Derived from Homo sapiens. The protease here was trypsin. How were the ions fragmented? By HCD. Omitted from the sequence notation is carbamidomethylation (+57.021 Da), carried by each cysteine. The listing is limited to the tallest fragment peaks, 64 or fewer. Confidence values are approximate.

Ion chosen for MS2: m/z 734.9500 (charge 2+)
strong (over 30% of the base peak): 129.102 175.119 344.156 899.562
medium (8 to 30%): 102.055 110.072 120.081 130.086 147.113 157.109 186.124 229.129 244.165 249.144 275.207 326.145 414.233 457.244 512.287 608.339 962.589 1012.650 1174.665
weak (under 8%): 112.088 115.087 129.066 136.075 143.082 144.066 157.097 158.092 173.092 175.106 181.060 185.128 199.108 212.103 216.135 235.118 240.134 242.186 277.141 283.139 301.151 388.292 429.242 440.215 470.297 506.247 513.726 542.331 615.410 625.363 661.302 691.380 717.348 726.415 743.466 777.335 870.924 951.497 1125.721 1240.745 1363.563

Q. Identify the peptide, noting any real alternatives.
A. (+43.01)-GKDLIGVQNLLKK
Confidence in the match: fairly confident
Next best: nothing close

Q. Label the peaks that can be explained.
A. [(129.10, "y1-18"), (899.56, "y8"), (344.16, "b3"), (1012.65, "y9"), (457.24, "b4"), (275.21, "y2"), (147.11, "y1"), (229.13, "b2"), (326.15, "b3-18"), (130.09, "y1-17"), (1240.75, "y11"), (743.47, "y6"), (1125.72, "y10"), (726.42, "b7"), (388.29, "y3"), (212.10, "b2-17"), (470.30, "int. KDLI"), (951.50, "b9-17"), (429.24, "a4"), (615.41, "y5"), (440.22, "b4-17")]

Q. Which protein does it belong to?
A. Spectrin alpha chain, non-erythrocytic 1 (SPTAN1, Q13813), residues 813 to 825.